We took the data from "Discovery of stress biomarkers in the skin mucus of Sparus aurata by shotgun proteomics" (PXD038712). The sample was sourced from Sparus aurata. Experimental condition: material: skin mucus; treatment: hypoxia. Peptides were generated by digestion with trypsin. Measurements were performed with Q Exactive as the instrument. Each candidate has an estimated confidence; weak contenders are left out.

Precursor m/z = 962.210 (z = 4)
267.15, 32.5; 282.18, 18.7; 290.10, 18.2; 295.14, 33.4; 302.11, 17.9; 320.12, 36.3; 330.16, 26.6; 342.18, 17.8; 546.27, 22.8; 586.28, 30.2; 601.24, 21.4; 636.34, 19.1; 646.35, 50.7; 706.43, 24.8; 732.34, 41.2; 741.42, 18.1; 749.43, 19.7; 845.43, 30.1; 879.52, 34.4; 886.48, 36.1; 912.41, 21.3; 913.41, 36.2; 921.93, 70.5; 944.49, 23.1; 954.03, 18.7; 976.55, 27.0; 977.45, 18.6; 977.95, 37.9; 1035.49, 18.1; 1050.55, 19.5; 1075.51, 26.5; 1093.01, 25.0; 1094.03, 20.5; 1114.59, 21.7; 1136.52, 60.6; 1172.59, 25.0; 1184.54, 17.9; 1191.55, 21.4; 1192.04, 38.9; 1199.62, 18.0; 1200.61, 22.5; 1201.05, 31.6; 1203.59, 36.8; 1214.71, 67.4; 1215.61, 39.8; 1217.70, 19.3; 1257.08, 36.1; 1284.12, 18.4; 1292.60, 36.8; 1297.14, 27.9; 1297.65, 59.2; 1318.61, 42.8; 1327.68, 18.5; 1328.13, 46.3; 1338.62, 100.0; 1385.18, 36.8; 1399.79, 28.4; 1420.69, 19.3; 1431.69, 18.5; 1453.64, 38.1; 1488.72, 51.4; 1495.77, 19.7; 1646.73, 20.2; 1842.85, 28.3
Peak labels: 290.10 -> int(SDS), 330.16 -> b3, 601.24 -> b6-H2O, 732.34 -> b7, 913.41 -> y16-NH3^2+, 921.93 -> y16^2+, 977.45 -> y17-NH3^2+, 977.95 -> y17-NH3^2+ 13C, 1035.49 -> y18^2+, 1093.01 -> y19^2+, 1136.52 -> y20^2+, 1191.55 -> b12, 1192.04 -> y21-NH3^2+, 1257.08 -> y22^2+, 1292.60 -> y23^2+, 1328.13 -> y24^2+, 1646.73 -> y14, 1842.85 -> y16
Top candidate: TDISDSLSTSALAALQSDVQPVGHDYVEEVRNDEGK
Confidence in the match: strong, 90%
Elemental formula: C161H257N45O64; Monoisotopic mass: 3844.8239 Da; Matched intensity: 30%; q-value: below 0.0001; Order not shown by the fragments: T1-I3, S4-L7, S8-L12, L15-Q16, V19-Q20, P21-V22, G23-K36